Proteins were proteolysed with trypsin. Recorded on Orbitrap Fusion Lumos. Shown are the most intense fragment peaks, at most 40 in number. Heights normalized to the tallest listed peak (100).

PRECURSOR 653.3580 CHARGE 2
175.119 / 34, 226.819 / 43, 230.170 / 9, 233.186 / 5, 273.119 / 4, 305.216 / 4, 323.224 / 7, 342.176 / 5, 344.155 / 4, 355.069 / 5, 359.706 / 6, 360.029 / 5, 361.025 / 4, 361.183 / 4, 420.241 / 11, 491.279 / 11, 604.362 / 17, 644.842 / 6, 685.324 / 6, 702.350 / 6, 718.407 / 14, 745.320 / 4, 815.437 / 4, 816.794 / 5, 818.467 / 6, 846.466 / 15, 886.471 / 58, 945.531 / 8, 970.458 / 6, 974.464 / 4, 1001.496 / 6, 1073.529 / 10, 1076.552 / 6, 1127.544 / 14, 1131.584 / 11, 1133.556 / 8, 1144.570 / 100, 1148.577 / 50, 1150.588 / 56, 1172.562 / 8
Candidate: [TMTpro]-DAINQVADR, probability 0.99
PTMs: a TMTpro tag on the N-terminus
Molecular formula: C48[13C]7H93N15[15N]2O19
Explained intensity: 39%
Cleavages seen: 7 of 8
Neutral mass: 1304.701 Da
Order not fixed by the main ion series: A7-D8
Annotation: 886.471 y8; 175.119 y1; 604.362 b3; 846.466 b5; 718.407 b4; 491.279 b2; 420.241 b1; 1131.584 b8; 945.531 b6; 685.324 y6-NH3; 644.842 precursor-NH3^2; 818.467 a5; 702.350 y6; 342.176 internal-NQV; 815.437 y7; 305.216 intact tag; 344.155 y3-NH3; 273.119 y2-NH3; 361.183 y3